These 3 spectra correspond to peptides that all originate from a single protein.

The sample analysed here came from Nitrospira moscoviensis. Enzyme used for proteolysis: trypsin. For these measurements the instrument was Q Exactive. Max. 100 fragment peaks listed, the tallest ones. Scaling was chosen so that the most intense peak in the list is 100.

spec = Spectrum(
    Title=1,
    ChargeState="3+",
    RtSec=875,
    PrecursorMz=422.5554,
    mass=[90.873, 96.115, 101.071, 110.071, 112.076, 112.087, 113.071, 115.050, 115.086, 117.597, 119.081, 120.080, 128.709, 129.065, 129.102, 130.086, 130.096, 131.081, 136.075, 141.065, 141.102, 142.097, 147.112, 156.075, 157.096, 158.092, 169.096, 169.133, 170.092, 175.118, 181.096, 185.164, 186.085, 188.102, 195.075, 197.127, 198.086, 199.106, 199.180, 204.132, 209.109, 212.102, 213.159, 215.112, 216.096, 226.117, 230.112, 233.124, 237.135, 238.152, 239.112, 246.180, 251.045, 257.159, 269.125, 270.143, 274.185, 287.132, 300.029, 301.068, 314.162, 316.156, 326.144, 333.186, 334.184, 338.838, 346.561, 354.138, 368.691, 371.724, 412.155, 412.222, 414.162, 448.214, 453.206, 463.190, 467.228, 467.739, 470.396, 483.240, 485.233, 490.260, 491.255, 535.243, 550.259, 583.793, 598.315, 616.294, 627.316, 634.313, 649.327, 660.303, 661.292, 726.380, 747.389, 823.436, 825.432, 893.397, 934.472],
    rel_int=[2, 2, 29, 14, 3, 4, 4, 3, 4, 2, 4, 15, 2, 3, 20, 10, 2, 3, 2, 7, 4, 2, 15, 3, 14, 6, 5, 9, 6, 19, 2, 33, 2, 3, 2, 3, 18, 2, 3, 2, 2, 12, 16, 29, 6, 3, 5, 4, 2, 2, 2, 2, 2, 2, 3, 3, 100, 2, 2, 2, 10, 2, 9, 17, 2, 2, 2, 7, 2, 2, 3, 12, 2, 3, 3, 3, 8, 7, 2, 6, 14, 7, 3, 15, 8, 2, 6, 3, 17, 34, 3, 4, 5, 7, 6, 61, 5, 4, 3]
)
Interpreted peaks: 175.118 (y1 +R), 274.185 (y2 +V), 490.260 (y4 +TD), 627.316 (y5 +H), 314.162 (y5++), 726.380 (y6 +V), 823.436 (y7 +P), 412.222 (y7++), 583.793 (y11++), 157.096 (b2 +VG), 158.092 (y1-NH3), 257.159 (y2-NH3), 934.472 (y8-NH3), 467.739 (y8-NH3++), 129.102 (a2), 198.086 (int GGT-H2O), 216.096 (int GGT), 269.125 (int GTQ-H2O), 287.132 (int GTQ), 334.184 (int PVH), 354.138 (int HTD), 453.206 (int VHTD), 550.259 (int PVHTD), 649.327 (int PVHTDV), 101.071 (imm. Q), 110.071 (imm. H), 112.087 (imm. R-NH3)
First choice: VGGTQPVHTDVR
Chance of being right: 99%

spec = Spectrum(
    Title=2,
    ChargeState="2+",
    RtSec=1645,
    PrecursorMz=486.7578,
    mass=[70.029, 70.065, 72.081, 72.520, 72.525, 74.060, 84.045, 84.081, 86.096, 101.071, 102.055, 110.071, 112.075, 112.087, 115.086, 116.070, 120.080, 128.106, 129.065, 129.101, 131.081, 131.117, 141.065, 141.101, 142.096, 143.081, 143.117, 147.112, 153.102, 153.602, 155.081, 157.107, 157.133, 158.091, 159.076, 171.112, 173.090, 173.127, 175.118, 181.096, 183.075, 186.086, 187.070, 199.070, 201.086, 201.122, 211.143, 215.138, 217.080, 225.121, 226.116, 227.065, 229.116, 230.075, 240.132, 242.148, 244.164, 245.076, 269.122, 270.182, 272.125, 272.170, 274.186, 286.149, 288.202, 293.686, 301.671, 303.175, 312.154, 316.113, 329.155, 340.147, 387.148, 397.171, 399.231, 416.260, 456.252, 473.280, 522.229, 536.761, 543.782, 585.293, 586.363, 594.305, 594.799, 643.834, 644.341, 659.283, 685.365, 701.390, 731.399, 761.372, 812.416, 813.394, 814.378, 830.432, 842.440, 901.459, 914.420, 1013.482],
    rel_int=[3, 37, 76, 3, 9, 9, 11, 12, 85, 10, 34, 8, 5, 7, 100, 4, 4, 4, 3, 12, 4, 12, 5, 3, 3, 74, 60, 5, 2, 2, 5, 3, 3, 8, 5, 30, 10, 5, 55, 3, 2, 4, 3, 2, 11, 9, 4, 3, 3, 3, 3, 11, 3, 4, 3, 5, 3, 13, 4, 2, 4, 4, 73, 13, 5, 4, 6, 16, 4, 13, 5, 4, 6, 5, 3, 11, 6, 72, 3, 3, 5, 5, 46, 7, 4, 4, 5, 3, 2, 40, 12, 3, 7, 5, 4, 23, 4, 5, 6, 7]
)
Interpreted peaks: 175.118 (y1 +R), 303.175 (y2 +Q), 416.260 (y3 +L), 473.280 (y4 +G), 586.363 (y5 +L), 293.686 (y5++), 701.390 (y6 +D), 830.432 (y7 +E), 143.081 (b2 +AA), 272.125 (b3 +E), 387.148 (b4 +D), 157.107 (y1-H2O), 158.091 (y1-NH3), 286.149 (y2-NH3), 399.231 (y3-NH3), 456.252 (y4-NH3), 812.416 (y7-H2O), 115.086 (a2), 143.117 (int LG-CO), 171.112 (int LG), 173.090 (int AE-CO), 183.075 (int AE-H2O), 201.086 (int AE), 201.122 (int DL-CO), 217.080 (int ED-CO), 227.065 (int ED-H2O), 229.116 (int DL), 242.148 (int LQ), 245.076 (int ED), 316.113 (int AED), 84.045 (imm. E-H2O), 86.096 (imm. L/I), 101.071 (imm. Q), 102.055 (imm. E), 112.087 (imm. R-NH3)
First choice: AAEDLGLQR
Chance of being right: 99%

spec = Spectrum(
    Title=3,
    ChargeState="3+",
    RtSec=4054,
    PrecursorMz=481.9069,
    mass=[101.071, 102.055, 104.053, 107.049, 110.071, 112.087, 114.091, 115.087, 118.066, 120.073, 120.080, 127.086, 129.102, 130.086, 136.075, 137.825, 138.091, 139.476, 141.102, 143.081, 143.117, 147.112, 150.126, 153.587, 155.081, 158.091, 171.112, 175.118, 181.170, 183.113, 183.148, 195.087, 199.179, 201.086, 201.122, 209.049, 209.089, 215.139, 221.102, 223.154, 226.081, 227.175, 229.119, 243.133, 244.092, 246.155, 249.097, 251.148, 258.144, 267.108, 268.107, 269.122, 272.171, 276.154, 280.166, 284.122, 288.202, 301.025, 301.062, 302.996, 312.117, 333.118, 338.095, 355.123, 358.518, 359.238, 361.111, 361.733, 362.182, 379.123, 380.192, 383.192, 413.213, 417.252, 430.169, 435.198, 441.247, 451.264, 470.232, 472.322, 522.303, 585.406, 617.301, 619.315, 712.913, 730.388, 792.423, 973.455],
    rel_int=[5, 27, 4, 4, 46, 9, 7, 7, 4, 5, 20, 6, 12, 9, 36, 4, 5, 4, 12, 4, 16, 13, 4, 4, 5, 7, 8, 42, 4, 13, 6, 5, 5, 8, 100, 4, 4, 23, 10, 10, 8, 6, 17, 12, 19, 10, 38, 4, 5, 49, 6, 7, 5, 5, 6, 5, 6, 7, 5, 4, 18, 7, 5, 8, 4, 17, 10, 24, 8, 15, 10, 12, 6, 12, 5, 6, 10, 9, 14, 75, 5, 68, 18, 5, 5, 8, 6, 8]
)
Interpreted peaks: 147.112 (y1 +K), 276.154 (y2 +E), 413.213 (y3 +H), 470.232 (y4 +G), 617.301 (y5 +F), 730.388 (y6 +L), 973.455 (y8 +NE), 229.119 (b2 +DL), 129.102 (y1-H2O), 130.086 (y1-NH3), 258.144 (y2-H2O), 201.122 (a2), 102.055 (imm. E), 110.071 (imm. H), 120.080 (imm. F)
First choice: DLLENELFGHEK
Chance of being right: 99%

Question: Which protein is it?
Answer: Sigma-54 dependent transcriptional regulator (NITMOv2_2895, A0A0K2GEB8).

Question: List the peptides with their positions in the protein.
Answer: DLLENELFGHEK (217-228), VGGTQPVHTDVR (278-289), AAEDLGLQR (442-450).

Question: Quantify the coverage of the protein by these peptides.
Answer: 33 of 478 residues, which is 7%.